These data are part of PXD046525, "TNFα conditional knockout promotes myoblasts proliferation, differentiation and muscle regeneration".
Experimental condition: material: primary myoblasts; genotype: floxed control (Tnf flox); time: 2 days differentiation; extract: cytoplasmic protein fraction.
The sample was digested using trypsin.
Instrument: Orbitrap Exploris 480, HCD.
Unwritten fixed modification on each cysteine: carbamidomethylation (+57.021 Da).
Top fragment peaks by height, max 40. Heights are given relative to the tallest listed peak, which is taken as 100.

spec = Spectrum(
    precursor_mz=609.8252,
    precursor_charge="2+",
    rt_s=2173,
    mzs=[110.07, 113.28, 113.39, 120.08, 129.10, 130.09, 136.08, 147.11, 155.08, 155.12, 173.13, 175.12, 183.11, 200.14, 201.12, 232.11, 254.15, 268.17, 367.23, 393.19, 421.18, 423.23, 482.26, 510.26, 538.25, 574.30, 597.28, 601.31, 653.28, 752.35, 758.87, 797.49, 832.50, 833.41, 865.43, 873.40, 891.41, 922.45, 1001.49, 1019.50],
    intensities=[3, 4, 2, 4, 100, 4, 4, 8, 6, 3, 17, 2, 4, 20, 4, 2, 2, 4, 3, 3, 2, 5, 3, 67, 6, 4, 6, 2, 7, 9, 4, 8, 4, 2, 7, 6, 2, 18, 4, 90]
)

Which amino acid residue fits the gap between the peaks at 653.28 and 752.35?
The step is 99.07; valine (V) has residue mass 99.07 and matches it.

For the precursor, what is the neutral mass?
1217.636 Da, the result of (m/z minus 1.00728) times 2.

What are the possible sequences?
AKPGLVDDFEK [almost certain, 99%]

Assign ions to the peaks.
immonium F 120.08, y1-18 129.10, y1-17 130.09, y1 147.11, int. PG 155.08, b2-17 183.11, b2 200.14, int. PGL 268.17, int. PGLV 367.23, y3 423.23, int. PGLVD 482.26, y9^2+ 510.26, y4 538.25, y10^2+ 574.30, int. PGLVDD 597.28, precursor-17^2+ 601.31, y5 653.28, y6 752.35, y7 865.43, y8 922.45, y9-18 1001.49, y9 1019.50

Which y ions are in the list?
y1, y3, y4, y5, y6, y7, y8, y9 and y10.